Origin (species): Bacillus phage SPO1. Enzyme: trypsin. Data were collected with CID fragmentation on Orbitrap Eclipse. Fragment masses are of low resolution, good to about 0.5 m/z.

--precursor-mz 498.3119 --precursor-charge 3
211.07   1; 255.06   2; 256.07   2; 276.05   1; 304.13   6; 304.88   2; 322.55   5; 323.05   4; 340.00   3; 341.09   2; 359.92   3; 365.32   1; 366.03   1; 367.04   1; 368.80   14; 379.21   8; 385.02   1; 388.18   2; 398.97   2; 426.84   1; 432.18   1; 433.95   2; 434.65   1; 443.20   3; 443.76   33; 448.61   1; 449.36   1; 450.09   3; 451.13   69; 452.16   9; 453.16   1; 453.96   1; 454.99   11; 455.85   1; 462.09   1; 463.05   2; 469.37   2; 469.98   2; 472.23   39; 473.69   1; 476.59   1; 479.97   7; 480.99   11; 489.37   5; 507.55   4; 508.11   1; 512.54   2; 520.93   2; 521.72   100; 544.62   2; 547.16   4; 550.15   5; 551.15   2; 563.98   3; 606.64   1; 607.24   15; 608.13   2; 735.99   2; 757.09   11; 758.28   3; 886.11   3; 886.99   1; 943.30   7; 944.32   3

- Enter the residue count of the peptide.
  A total of 8 residues.

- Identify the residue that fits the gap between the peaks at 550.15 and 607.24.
  They sit 57.09 apart, and that matches glycine (G) (residue mass 57.02).

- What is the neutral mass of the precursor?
  From (m/z − 1.00728) × 3 we get 1491.914 Da.

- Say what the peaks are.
  y3 2+ 304.13, y4 2+ 368.80, b4 2+ 379.21, b5 2+ 443.76, y1 451.13, y1 13C 452.16, b6-H2O 2+ 463.05, b6 2+ 472.23, b7 2+ 521.72, b2 547.16, y2 550.15, y2 13C 551.15, y3 607.24, y3 13C 608.13, b4 757.09, b4 13C 758.28, b6 943.30, b6 13C 944.32

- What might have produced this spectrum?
  (+304.21)-ELPIEGVK(+304.21) 0.99

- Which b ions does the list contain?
  b2, b4, b5, b6 and b7.